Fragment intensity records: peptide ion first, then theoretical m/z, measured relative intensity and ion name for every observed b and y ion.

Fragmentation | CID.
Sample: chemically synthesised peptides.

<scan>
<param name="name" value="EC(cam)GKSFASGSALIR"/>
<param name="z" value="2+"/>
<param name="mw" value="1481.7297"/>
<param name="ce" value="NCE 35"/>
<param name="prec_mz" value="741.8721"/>
<peak_mz>288.203 290.081 347.102 352.208 401.287 434.187 461.261 472.324 475.197 506.214 559.356 562.229 568.825 597.336 616.378 677.351 703.410 709.297 774.447 780.334 867.367 921.515 924.388 1008.547 1011.420 1082.457 1136.642 1193.664 1195.541 1308.625 1353.694</peak_mz>
<ab>0.04 0.03 0.02 0.01 0.05 0.01 0.01 0.06 0.03 0.01 0.07 0.05 0.09 0.25 0.24 0.46 0.50 0.16 0.47 0.05 0.03 0.46 0.01 1.00 0.02 0.01 0.03 0.12 0.01 0.04 0.01</ab>
<ion>"y2" "b2" "b3" "y7++" "y3" "b8++" "y9++" "y4" "b4" "b10++" "y5" "b5" "y11++" "y12++" "y6" "y13++" "y7" "b6" "y8" "b7" "b8" "y9" "b9" "y10" "b10" "b11" "y11" "y12" "b12" "b13" "y13"</ion>
</scan>

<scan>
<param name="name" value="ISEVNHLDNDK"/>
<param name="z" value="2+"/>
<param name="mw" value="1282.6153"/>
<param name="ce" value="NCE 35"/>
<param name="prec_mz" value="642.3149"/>
<peak_mz>201.123 262.140 330.166 371.180 376.183 397.214 428.201 429.234 454.727 477.736 491.210 511.749 542.257 569.262 585.773 604.294 680.336 741.353 793.420 855.396 908.447 954.464 1022.490 1083.506 1137.517 1170.539</peak_mz>
<ab>0.03 0.04 0.07 0.02 0.27 0.01 0.04 0.05 0.01 0.14 0.24 0.01 0.37 0.02 1.00 0.29 0.15 0.30 0.16 0.52 0.29 0.19 0.05 0.12 0.18 0.05</ab>
<ion>"b2" "y2" "b3" "y6++" "y3" "b7++" "y7++" "b4" "b8++" "y8++" "y4" "b9++" "y9++" "b10++" "y10++" "y5" "b6" "y6" "b7" "y7" "b8" "y8" "b9" "y9" "b10" "y10"</ion>
</scan>

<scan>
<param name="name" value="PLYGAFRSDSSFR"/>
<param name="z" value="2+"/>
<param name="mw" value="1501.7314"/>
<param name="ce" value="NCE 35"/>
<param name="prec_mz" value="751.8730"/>
<peak_mz>211.144 322.187 374.207 403.221 409.219 427.709 431.229 496.251 501.244 502.266 504.251 536.762 565.273 591.283 611.278 646.805 649.334 664.817 698.310 703.347 805.436 854.411 892.468 1001.480 1007.495 1072.517 1094.526 1129.538 1181.559 1292.602 1328.627 1405.686</peak_mz>
<ab>0.01 0.02 0.02 0.01 0.01 0.01 0.02 0.79 0.01 0.02 0.01 0.01 0.03 0.01 0.03 0.06 0.01 0.01 0.08 0.03 0.05 0.01 0.01 0.01 1.00 0.01 0.03 0.01 0.04 0.01 0.09 0.01</ab>
<ion>"b2" "y2" "b3" "b7++" "y3" "y7++" "b4" "y4" "y8++" "b5" "b9++" "y9++" "y10++" "b11++" "y5" "y11++" "b6" "b12++" "y6" "y12++" "b7" "y7" "b8" "y8" "b9" "y9" "b10" "y10" "b11" "y11" "b12" "y12"</ion>
</scan>

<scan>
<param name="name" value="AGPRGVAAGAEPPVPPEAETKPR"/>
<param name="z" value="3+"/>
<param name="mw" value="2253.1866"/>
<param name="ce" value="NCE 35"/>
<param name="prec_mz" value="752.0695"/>
<peak_mz>272.172 305.177 351.201 369.206 382.220 400.267 404.725 439.241 464.248 469.246 501.314 512.775 517.773 538.310 562.309 566.299 609.347 610.835 615.833 630.357 659.362 664.359 680.384 701.394 712.886 723.883 737.405 759.402 777.407 787.912 808.442 812.926 830.437 877.447 908.484 927.489 937.485 992.018 1024.542 1034.538 1063.571 1123.611 1131.591 1220.663 1230.659 1317.716</peak_mz>
<ab>0.01 0.01 0.01 0.03 0.01 0.01 0.04 0.01 0.02 0.03 0.01 0.37 0.07 0.02 0.04 0.08 0.04 0.01 0.12 0.03 1.00 0.04 0.09 0.03 0.02 0.29 0.04 0.01 0.01 0.01 0.04 0.02 0.01 0.01 0.01 0.04 0.53 0.03 0.26 0.02 0.01 0.01 0.01 0.05 0.09 0.03</ab>
<ion>"y2" "b7++" "y6++" "b9++" "b4" "y3" "b10++" "b5" "y8++" "b11++" "y4" "y9++" "b12++" "b6" "y10++" "b13++" "b7" "y11++" "b14++" "y5" "y12++" "b15++" "b8" "y6" "b16++" "y13++" "b9" "y14++" "b17++" "y15++" "b10" "b18++" "y7" "b19++" "y18++" "y8" "b11" "b21++" "y9" "b12" "y21++" "y10" "b13" "y11" "b14" "y12"</ion>
</scan>

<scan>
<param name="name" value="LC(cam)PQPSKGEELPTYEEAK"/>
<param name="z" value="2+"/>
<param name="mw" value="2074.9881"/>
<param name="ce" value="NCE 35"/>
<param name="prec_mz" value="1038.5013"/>
<peak_mz>347.193 371.175 476.235 499.233 499.242 540.266 596.286 620.306 633.298 639.298 683.318 697.346 719.356 740.346 740.862 789.388 811.413 837.399 853.418 865.409 868.435 901.944 950.483 965.449 981.959 997.477 1079.526 1126.520 1208.568 1239.604 1265.590 1336.657 1393.685 1437.704 1480.717 1577.769 1600.768 1705.828 1729.810 1802.881 1858.853 1929.890</peak_mz>
<ab>0.01 0.01 0.02 0.04 0.04 0.01 0.01 0.02 0.01 0.02 0.01 0.02 0.01 0.01 0.01 0.23 0.02 0.22 0.03 0.02 0.01 1.00 0.10 0.01 0.08 0.02 0.04 0.06 0.03 0.10 0.16 0.01 0.03 0.01 0.01 0.24 0.02 0.01 0.02 0.04 0.02 0.01</ab>
<ion>"y3" "b3" "y4" "b4" "b9++" "y9++" "b5" "b11++" "y11++" "y5" "b6" "y12++" "b13++" "y6" "y13++" "y14++" "b7" "y7" "y15++" "b15++" "b8" "y16++" "y8" "b17++" "y17++" "b9" "y9" "b10" "y10" "b11" "y11" "b12" "y12" "b13" "y13" "y14" "b14" "y15" "b15" "y16" "b16" "b17"</ion>
</scan>

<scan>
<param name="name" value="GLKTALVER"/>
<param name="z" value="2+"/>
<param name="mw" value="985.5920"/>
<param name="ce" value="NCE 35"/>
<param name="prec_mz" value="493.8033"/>
<peak_mz>171.113 175.119 236.150 292.692 294.179 299.208 304.162 342.226 344.703 400.255 403.230 408.751 465.293 471.293 516.314 584.377 587.351 683.445 688.399 812.488 816.494</peak_mz>
<ab>0.01 0.05 0.01 0.01 0.01 0.07 0.04 0.01 0.01 0.30 0.11 0.70 0.03 0.09 0.17 0.06 0.41 0.04 1.00 0.04 0.10</ab>
<ion>"b2" "y1" "b5++" "b6++" "y5++" "b3" "y2" "b7++" "y6++" "b4" "y3" "y7++" "y8++" "b5" "y4" "b6" "y5" "b7" "y6" "b8" "y7"</ion>
</scan>

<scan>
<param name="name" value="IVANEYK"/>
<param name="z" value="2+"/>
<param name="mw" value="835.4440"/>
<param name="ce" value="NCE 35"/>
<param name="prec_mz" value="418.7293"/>
<peak_mz>147.113 213.160 277.134 284.197 310.176 312.653 362.187 398.240 439.219 527.282 553.262 624.299 690.346 723.367</peak_mz>
<ab>0.01 0.26 0.01 0.02 0.02 0.01 0.01 0.01 0.01 0.01 0.05 1.00 0.01 0.07</ab>
<ion>"y1" "b2" "y4++" "b3" "y2" "y5++" "y6++" "b4" "y3" "b5" "y4" "y5" "b6" "y6"</ion>
</scan>

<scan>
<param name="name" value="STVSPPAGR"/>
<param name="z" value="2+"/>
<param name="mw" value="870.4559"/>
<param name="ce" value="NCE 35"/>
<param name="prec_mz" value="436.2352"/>
<peak_mz>175.119 189.087 200.619 232.140 249.145 288.155 292.661 303.178 342.195 375.187 392.719 400.230 472.240 497.283 569.293 584.315 640.330 683.383 697.352</peak_mz>
<ab>0.01 0.16 0.01 0.01 0.21 0.12 0.02 0.01 0.40 0.50 0.01 0.04 0.02 0.91 0.01 1.00 0.01 0.42 0.01</ab>
<ion>"y1" "b2" "y4++" "y2" "y5++" "b3" "y6++" "y3" "y7++" "b4" "y8++" "y4" "b5" "y5" "b6" "y6" "b7" "y7" "b8"</ion>
</scan>

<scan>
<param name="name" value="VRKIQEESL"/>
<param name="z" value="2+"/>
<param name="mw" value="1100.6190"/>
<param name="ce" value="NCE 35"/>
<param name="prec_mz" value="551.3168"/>
<peak_mz>219.134 249.182 256.177 313.211 348.177 377.732 384.272 442.253 477.219 485.769 497.356 501.783 605.278 625.414 718.362 754.457 846.457 883.500 970.532 1002.558</peak_mz>
<ab>0.21 0.01 0.14 0.05 0.05 0.14 0.14 0.74 0.39 1.00 0.37 0.09 0.11 0.56 0.02 0.44 0.12 0.41 0.03 0.01</ab>
<ion>"y2" "b4++" "b2" "b5++" "y3" "b6++" "b3" "b7++" "y4" "b8++" "b4" "y8++" "y5" "b5" "y6" "b6" "y7" "b7" "b8" "y8"</ion>
</scan>

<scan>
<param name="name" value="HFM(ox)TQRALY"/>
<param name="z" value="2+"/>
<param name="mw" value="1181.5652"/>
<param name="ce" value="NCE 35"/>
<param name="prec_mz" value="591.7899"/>
<peak_mz>182.081 267.112 285.135 295.165 331.142 366.202 376.208 409.192 432.170 444.711 501.253 522.303 523.260 533.218 650.362 661.276 751.410 817.377 888.414 898.445 1001.499 1045.514</peak_mz>
<ab>0.05 0.01 0.60 0.04 0.01 0.05 0.01 0.13 0.06 0.37 1.00 0.11 0.10 0.04 0.06 0.04 0.33 0.05 0.04 0.64 0.04 0.34</ab>
<ion>"y1" "b4++" "b2" "y2" "b5++" "y3" "y6++" "b6++" "b3" "b7++" "b8++" "y4" "y8++" "b4" "y5" "b5" "y6" "b6" "b7" "y7" "b8" "y8"</ion>
</scan>

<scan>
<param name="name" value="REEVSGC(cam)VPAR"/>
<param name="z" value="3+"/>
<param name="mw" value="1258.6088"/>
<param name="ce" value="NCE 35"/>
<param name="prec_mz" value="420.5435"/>
<peak_mz>172.108 175.119 208.100 221.642 246.156 257.635 286.151 301.658 329.661 330.168 343.209 373.684 409.677 415.194 423.219 442.277 459.211 507.737 514.262 543.256 552.261 601.294 602.308 658.315 659.329 746.361 818.346 917.415</peak_mz>
<ab>0.13 0.02 0.01 0.05 0.03 0.02 0.01 0.17 0.04 0.23 1.00 0.08 0.39 0.12 0.01 0.30 0.47 0.07 0.11 0.03 0.01 0.15 0.28 0.06 0.07 0.01 0.11 0.04</ab>
<ion>"y3++" "y1" "b3++" "y4++" "y2" "b4++" "b2" "y5++" "b6++" "y6++" "y3" "y7++" "b7++" "b3" "y8++" "y4" "b8++" "b9++" "b4" "b10++" "y10++" "b5" "y5" "b6" "y6" "y7" "b7" "b8"</ion>
</scan>